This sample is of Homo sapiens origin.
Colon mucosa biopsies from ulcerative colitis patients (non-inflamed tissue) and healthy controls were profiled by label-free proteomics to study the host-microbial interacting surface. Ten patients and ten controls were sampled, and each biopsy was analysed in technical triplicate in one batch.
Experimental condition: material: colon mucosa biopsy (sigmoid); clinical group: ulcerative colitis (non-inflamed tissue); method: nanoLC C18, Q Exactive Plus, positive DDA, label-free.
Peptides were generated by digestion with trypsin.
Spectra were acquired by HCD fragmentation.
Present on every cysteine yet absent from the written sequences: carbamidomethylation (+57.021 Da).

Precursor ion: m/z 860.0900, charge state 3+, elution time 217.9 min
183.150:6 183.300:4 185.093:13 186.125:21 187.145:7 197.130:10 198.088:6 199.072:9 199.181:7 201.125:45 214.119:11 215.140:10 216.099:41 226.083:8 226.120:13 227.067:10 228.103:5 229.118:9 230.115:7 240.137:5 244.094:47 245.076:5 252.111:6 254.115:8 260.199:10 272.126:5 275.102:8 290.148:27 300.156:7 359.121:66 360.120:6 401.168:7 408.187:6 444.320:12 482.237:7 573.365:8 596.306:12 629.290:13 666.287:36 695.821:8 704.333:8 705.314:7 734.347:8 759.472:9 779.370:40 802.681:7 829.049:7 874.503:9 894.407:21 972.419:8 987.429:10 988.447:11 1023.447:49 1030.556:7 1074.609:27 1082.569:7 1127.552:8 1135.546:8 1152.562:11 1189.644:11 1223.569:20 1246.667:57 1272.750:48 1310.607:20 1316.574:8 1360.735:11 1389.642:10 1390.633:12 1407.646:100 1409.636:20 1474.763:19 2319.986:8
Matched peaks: 290.148 y2 | 666.287 y5 | 779.370 y6 | 894.407 y7 | 1023.447 y8 | 1223.569 y10 | 1310.607 y11 | 1407.646 y12 | 704.333 y12^2 | 214.119 b2 | 1389.642 y12-H2O | 1390.633 y12-NH3 | 695.821 y12-NH3^2 | 482.237 b5-H2O | 596.306 b6-NH3 | 186.125 a2 | 254.115 int PSS-H2O | 272.126 int PSS
Matches:
#1 NVNTALNTTQIPSSIEDIFNDDR selected as M+1 | 0.80
#2 another sequence or form | 0.20
Observed mass: 2577.248 Da (M+1 peak)
Further peaks fit a co-eluting peptide: NEDLGDSLDSVEALLK/2 at m/z 859.43, with 244.094 b2 | 260.199 y2 | 359.121 b3 | 444.320 y4 | 573.365 y5 | 759.472 y7 | 1074.609 y10 | 1189.644 y11 | 1246.667 y12